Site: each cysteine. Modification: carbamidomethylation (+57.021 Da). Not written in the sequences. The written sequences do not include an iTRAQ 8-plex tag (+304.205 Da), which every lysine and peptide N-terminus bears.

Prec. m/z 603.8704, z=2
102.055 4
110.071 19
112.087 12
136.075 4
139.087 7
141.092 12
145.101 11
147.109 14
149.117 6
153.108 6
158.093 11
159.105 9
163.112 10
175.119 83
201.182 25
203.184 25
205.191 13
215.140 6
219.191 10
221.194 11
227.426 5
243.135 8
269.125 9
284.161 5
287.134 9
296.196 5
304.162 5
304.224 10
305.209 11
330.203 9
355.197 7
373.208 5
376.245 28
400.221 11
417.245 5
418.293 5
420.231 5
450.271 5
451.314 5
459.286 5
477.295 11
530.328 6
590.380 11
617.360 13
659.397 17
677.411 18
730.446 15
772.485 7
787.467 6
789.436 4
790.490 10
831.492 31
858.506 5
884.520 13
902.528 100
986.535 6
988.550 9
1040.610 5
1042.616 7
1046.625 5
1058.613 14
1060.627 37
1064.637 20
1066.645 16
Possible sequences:
1) ATLSLLER | secure
Mods: only the fixed ones; Formula: C46[13C]7H95N14[15N]O16; Theoretical neutral mass: 1205.7286 Da; Error: -2.0 ppm; Share of listed intensity explained: 37%; Neutral mass: 1205.726 Da; Order taken from the database: none
Annotated peaks: immonium E = 102.055, immonium R-NH3 = 112.087, y1-NH3 = 158.093, y1 = 175.119, y2-NH3 = 287.134, y2 = 304.162, b1 = 376.245, y3-NH3 = 400.221, y3 = 417.245, b2-H2O = 459.286, b2 = 477.295, y4 = 530.328, b3 = 590.380, y5 = 617.360, b4-H2O = 659.397, b4 = 677.411, y6 = 730.446, b5-H2O = 772.485, b5 = 790.490, y7 = 831.492

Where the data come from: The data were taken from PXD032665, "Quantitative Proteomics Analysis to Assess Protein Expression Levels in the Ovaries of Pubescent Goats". The sample originates from Capra hircus. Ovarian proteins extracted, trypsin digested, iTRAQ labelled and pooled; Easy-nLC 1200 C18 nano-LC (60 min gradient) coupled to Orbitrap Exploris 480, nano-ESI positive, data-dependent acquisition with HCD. The sample: strain: Anhui white goat; material: ovary; itraq mix: prepubertal and pubertal ovaries. Enzyme used for proteolysis: trypsin.